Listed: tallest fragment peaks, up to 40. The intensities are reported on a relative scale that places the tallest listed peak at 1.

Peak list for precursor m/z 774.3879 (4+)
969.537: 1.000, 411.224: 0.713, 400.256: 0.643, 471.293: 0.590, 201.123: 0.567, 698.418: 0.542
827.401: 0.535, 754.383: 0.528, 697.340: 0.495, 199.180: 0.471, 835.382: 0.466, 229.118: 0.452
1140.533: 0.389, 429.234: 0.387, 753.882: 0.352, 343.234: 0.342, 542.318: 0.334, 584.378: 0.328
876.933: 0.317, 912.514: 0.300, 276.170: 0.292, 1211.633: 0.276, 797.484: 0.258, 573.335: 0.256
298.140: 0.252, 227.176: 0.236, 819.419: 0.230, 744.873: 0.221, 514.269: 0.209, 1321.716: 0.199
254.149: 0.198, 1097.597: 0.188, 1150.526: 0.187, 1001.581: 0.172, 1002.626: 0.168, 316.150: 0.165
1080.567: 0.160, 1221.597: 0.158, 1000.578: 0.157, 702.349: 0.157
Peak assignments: y3 = 343.23; y4 = 400.26; y5 = 471.29; y6 = 584.38; y7 = 698.42; y8 = 797.48; y9 = 912.51; y10 = 969.54; y11 = 1097.60; y12 = 1211.63; b2 = 229.12; b7 = 835.38; b10 = 1140.53; b13²⁺ = 697.34; b14²⁺ = 753.88; b15²⁺ = 827.40; b16²⁺ = 876.93; y11-NH3 = 1080.57; b6-H2O = 702.35; b14-H2O²⁺ = 744.87; a2 = 201.12; internal PGV = 254.15; internal FK = 276.17; internal PGVLM[Oxidation] = 514.27; b14²⁺ 13C = 754.38
Candidate: EVFKTDDPAHPGVLM[Oxidation]VMNQGDVNLAGPVK, probability 0.99
Backbone bonds with an ion: 17 of 28
Protein: Sulfate adenylyltransferase (sat, Q8KE30)
Location: 133-161
Protein's organism: Chlorobaculum tepidum

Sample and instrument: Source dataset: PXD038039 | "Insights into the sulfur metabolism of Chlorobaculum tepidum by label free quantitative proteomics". Sample: Chlorobaculum tepidum TLS. Sample details: material: whole cell lysate; time: 40 hours post incubation. Protein digestion was performed with trypsin. Dissociation method: HCD.